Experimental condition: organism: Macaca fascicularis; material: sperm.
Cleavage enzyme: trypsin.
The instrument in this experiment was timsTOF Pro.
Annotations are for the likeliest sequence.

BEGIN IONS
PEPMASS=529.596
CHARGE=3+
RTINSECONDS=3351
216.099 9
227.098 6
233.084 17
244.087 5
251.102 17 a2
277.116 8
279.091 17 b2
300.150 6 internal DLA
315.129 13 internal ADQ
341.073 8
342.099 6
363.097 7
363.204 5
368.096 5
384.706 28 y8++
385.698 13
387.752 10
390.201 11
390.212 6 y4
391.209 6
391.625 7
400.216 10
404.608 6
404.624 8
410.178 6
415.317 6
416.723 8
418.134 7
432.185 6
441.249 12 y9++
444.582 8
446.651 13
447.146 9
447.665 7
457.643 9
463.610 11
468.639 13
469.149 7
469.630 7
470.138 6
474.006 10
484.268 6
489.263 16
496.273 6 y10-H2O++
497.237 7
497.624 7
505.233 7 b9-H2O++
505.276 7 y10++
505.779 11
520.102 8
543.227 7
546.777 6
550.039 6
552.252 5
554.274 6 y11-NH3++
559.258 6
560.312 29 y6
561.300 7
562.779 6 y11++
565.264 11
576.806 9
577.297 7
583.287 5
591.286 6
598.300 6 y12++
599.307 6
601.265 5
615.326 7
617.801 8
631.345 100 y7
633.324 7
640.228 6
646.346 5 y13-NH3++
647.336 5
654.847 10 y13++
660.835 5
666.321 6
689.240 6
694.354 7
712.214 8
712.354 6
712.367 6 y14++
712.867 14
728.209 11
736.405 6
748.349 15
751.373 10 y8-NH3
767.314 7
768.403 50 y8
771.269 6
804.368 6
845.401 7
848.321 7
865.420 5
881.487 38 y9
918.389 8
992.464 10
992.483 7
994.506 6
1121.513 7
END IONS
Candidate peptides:
* YDLADQLHAAVGASR - 0.99
Modified residues: none | Formula: C68H107N21O23 | Share of listed intensity explained: 38% | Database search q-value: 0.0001 | Precursor neutral mass: 1585.766 Da | Termini: one end was not made by the enzyme | Order not shown by the fragments: A10-V11, G12-R15